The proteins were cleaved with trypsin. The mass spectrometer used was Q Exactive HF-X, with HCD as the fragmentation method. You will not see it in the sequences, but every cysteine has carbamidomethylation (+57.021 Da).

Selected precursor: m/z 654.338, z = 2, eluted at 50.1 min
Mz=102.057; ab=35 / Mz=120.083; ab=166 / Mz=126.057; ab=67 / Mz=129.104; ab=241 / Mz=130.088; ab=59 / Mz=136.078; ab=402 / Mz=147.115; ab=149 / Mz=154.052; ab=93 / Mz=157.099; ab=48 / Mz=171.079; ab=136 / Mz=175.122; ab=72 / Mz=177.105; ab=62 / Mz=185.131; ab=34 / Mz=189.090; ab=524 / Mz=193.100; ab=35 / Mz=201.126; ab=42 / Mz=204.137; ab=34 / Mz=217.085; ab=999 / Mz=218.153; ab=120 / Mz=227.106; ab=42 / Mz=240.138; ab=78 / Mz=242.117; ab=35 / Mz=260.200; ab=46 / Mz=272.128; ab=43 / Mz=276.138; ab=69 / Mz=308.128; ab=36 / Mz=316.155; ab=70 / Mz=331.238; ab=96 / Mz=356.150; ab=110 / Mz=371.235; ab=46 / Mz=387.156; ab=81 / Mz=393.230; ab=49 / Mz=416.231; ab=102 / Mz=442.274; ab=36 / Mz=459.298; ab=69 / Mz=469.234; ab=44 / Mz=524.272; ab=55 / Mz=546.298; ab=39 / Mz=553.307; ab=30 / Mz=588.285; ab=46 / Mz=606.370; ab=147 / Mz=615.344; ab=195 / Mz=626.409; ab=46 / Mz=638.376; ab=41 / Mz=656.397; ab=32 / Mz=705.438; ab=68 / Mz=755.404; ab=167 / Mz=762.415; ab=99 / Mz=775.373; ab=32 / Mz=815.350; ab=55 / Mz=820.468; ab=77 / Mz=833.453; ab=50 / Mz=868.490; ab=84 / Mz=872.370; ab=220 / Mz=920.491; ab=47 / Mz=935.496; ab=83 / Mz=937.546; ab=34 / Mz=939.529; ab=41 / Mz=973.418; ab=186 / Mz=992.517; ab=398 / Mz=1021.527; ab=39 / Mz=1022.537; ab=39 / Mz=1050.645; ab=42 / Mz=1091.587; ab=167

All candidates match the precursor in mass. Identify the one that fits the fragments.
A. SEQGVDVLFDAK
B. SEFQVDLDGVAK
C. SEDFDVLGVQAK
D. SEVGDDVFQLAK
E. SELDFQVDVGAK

Answer: D, SEVGDDVFQLAK. Ion types: b and y; matched: 5 for A, 5 for B, 5 for C, 13 for D and 5 for E.

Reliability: high
Fragment assignments: imm. E = 102.057 | imm. F = 120.083 | y1-H2O = 129.104 | y1-NH3 = 130.088 | y1 = 147.115 | VG internal = 157.099 | LA internal = 185.131 | a2 = 189.090 | y2-NH3 = 201.126 | b2 = 217.085 | y2 = 218.153 | VGD internal = 272.128 | FQ internal = 276.138 | b3 = 316.155 | y3 = 331.238 | VGDD internal = 387.156 | y4-NH3 = 442.274 | y4 = 459.298 | y10²⁺ = 546.298 | y5 = 606.370 | y6 = 705.438 | y7 = 820.468 | y8 = 935.496 | y9 = 992.517 | y10 = 1091.587